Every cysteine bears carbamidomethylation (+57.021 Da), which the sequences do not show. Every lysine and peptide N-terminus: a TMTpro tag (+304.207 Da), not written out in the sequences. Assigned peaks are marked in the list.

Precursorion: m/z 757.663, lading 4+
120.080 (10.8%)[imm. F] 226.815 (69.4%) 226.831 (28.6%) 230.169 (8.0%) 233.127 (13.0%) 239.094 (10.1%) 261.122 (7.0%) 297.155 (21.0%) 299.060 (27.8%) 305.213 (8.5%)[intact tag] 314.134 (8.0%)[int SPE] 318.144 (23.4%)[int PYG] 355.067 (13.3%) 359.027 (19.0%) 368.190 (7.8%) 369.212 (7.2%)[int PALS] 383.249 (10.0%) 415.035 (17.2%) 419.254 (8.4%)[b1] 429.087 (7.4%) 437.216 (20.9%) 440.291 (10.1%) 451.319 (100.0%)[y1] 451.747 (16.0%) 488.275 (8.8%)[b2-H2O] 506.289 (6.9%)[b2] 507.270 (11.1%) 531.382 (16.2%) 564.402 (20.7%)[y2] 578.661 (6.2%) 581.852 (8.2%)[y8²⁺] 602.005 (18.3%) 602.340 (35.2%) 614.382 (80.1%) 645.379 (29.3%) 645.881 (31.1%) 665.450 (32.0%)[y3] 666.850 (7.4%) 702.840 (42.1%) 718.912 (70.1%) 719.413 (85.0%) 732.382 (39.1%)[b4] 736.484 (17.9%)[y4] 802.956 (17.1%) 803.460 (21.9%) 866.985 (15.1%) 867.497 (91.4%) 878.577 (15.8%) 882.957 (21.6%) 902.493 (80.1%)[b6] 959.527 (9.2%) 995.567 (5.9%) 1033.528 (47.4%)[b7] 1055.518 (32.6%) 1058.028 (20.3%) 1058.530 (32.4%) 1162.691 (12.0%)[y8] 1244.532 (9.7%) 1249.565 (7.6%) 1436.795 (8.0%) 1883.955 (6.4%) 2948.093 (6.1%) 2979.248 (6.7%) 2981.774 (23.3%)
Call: NSPELGMPYGFPALSPSELATLK - 0.90
Chemical formula: C126[13C]14H221N27[15N]4O40S
Bonds covered: 10 of 22
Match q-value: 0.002
From protein: Cis/trans isomerase (cti, Q6MMH8)
Position in protein: 177-199

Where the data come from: Source organism: Bdellovibrio bacteriovorus HD100. Conditions of this sample: strain: HD100 and K-12 MG1655; material: cell pellet; genotype: wild type; medium: Ca/HEPES buffer. Proteolysis: trypsin. The data come from Orbitrap Fusion Lumos.